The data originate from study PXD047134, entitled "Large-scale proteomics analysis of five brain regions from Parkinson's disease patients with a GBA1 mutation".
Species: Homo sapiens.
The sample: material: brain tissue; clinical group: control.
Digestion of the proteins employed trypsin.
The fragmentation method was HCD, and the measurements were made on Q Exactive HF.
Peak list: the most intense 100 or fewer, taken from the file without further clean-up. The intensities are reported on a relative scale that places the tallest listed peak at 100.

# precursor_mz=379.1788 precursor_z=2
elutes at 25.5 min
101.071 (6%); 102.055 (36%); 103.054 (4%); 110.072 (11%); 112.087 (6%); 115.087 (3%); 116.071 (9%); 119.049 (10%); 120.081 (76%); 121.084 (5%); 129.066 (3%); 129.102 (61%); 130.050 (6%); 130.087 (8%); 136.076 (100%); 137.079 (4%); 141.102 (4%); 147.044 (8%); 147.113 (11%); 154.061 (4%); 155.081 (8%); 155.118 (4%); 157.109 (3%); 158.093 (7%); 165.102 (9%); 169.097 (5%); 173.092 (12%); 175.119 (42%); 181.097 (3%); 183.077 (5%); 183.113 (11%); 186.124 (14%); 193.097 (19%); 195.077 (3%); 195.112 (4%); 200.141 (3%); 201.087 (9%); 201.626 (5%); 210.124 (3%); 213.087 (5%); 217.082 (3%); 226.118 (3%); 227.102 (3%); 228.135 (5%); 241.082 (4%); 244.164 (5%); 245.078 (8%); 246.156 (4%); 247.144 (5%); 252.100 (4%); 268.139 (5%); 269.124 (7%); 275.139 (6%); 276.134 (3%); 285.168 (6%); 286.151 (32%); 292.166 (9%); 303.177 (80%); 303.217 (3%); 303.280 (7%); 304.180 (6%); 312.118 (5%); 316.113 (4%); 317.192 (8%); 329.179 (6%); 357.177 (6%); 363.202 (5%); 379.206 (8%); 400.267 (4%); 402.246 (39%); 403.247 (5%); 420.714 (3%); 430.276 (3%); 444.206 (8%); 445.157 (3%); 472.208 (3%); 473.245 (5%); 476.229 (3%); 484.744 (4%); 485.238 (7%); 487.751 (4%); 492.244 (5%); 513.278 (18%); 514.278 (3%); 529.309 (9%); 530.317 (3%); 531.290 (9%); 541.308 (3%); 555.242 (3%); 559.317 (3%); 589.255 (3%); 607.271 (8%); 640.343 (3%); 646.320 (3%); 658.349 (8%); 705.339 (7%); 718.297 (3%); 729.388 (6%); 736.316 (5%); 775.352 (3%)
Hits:
1) REDSPGP - 30%
Peak annotations:
102.055	imm. E
286.151	b(2)
173.092	y(2)
116.071	y(1)
155.081	y(2)-H2O
269.124	b(2)-NH3
357.177	y(4)
112.087	imm. R-NH3
268.139	b(2)-H2O
472.208	y(5)